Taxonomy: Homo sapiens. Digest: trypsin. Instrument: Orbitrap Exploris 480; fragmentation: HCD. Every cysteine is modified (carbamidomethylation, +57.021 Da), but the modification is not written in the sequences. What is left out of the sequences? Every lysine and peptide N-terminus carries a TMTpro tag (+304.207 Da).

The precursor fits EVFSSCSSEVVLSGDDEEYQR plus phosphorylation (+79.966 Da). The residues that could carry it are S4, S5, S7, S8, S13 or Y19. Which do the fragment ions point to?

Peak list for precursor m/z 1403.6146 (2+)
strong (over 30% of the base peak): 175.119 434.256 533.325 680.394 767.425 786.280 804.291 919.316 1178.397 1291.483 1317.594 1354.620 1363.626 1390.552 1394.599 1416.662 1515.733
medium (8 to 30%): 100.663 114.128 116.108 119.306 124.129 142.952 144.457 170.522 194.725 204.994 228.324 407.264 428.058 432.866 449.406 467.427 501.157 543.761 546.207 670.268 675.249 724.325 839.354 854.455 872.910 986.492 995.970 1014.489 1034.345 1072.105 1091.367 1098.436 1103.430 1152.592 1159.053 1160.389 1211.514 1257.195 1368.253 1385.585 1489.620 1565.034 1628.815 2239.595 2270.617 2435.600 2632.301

On the basis of y5 at 804.291, y6 at 919.316 and y8 at 1091.367, the site that fits is Y19, not S13. Localization to Y19 is in line with y6 at 919.316, y9 at 1178.397 and b11 at 1515.733; localization to S8 is not. The evidence from y6 at 919.316, y9 at 1178.397 and b11 at 1515.733 fits Y19 and not S7. Localized to Y19: EVFSSCSSEVVLSGDDEEY[+79.9663]QR.

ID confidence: 99%
Peaks accounted for: [(175.12, "y1"), (434.26, "b1"), (533.33, "b2"), (546.21, "y3"), (675.25, "y4"), (680.39, "b3"), (767.43, "b4"), (786.28, "y5-H2O"), (804.29, "y5"), (854.46, "b5"), (919.32, "y6"), (986.49, "a6"), (1014.49, "b6"), (1034.35, "y7"), (1091.37, "y8"), (1160.39, "y9-H2O"), (1178.40, "y9"), (1291.48, "y10"), (1317.59, "b9"), (1354.62, "parent-H3PO4++"), (1390.55, "y11"), (1394.60, "parent-H2O++"), (1416.66, "b10"), (1489.62, "y12"), (1515.73, "b11"), (1628.82, "b12")]